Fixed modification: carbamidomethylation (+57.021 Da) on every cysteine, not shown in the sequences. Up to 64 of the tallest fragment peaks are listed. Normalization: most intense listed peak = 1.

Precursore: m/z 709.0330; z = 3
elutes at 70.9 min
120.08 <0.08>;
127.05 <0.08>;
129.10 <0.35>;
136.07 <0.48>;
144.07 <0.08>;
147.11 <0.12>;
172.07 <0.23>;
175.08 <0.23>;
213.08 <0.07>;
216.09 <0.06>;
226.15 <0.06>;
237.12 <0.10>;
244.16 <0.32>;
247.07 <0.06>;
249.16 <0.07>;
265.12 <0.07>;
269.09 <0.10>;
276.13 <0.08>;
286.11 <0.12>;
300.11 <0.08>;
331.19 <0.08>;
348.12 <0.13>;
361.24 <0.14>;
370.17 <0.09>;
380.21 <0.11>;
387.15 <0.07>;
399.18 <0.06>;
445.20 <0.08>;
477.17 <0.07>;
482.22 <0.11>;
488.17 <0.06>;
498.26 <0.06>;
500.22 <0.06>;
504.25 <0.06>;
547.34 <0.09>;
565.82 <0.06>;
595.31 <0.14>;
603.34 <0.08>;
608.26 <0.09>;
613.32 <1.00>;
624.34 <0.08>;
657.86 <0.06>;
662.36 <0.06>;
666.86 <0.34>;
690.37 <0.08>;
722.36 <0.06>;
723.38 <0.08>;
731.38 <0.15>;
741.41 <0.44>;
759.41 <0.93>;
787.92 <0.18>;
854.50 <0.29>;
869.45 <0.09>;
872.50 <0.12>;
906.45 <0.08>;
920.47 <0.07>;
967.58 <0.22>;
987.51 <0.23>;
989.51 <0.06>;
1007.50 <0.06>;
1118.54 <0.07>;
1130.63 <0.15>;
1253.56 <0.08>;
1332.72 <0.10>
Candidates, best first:
1. M(+15.99)KTILSSETMDIPDSVTIK (very high)
PTMs: oxidation on M1
Chemical formula: C90H157N21O33S2
Precursor mass error: +3.6 ppm
Intensity explained: 40%
Backbone bonds with an ion: 13 of 18
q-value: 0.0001
Precursor neutral mass: 2124.077 Da
Order not fixed by the main ion series: T3-L5, S7-E8, S15-V16, T17-I18
Annotated peaks: 147.11 = y1 | 361.24 = y3 | 547.34 = y5 | 662.36 = y6 | 759.41 = y7 | 380.21 = y7^2+ | 872.50 = y8 | 987.51 = y9 | 989.51 = y18^2+ | 276.13 = b2 | 603.34 = b5 | 690.37 = b6 | 906.45 = b8 | 1007.50 = b9 | 504.25 = b9^2+ | 1253.56 = b11 | 129.10 = y1-H2O | 741.41 = y7-H2O | 854.50 = y8-H2O | 237.12 = b4-NH3^2+ | 300.11 = int PDS | 348.12 = int TMD | 399.18 = int PDSV

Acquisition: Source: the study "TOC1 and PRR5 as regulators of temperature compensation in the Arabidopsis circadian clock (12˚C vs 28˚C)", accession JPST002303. The analysed material came from Arabidopsis thaliana. The peptides result from digestion with trypsin. Instrument: Orbitrap Exploris 480; fragmentation: HCD.